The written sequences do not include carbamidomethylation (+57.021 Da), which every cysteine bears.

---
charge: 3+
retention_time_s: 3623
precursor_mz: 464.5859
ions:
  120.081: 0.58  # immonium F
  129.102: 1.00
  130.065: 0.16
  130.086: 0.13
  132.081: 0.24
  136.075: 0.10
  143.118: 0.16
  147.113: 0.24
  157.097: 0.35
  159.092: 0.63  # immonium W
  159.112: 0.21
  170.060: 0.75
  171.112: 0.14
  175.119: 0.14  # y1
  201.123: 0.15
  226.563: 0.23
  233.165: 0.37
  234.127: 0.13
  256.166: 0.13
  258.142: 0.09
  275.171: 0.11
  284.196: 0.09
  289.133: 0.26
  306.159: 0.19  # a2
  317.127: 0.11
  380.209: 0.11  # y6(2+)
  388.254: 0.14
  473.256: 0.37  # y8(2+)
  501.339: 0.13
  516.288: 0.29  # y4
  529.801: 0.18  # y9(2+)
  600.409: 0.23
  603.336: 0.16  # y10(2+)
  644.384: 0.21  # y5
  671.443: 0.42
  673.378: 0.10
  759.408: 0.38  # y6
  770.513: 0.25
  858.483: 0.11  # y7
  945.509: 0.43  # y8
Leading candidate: WFISVDKNNLR
How sure: 0.99
Runners-up: nothing close
Modified residues: none | Elemental formula: C64H98N18O17 | Calculated mass: 1390.7357 Da | Intensity explained: 37% | Bond coverage: 8 of 10 | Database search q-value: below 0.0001 | Cleavage: one end was not made by the enzyme | Residues whose order the peaks leave open: N8-L10

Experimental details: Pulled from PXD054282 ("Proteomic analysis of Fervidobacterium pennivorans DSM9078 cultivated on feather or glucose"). The sample analysed here came from Fervidobacterium pennivorans DSM 9078. The sample: strain: DSM 9078; genome: CP003260. The protease used was trypsin. Acquired on Orbitrap Exploris 480.